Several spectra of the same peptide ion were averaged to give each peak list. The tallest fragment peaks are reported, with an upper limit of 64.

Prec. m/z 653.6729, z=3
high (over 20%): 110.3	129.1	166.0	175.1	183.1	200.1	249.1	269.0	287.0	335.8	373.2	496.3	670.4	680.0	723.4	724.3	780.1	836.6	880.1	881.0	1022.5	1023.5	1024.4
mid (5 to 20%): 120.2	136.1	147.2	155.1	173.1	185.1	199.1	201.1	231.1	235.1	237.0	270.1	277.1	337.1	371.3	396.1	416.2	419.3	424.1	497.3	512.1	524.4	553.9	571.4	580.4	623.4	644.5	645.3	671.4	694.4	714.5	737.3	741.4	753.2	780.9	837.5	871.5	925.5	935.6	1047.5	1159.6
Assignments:
imm. H	110.3
a2+	173.1
y1+	175.1
b2-H2O+	183.1
y4+	496.3
y10++	512.1
y11++	580.4
y13++	644.5
y14++	680.0
y15++	723.4
y7+	753.2
y16++	780.1
y17++	836.6
y18++	880.1
y9+	925.5
y10+	1022.5
y10+ isotope	1023.5
y11+	1159.6
Ranking: {"AQ(deam)SLLSAGAHPTAAADALHR": 0.99}
PTMs: deamidation on Q2 | Calculated monoisotopic mass: 1957.9970 Da | Intensity explained: 43% | Residues the ladder does not order: A1-Q2, G8-A9, T12-A13, A14-D16, A17-H19

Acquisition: The sample was obtained from Zea mays. The method of fragmentation was HCD. Fragment masses are of low resolution, good to about 0.5 m/z.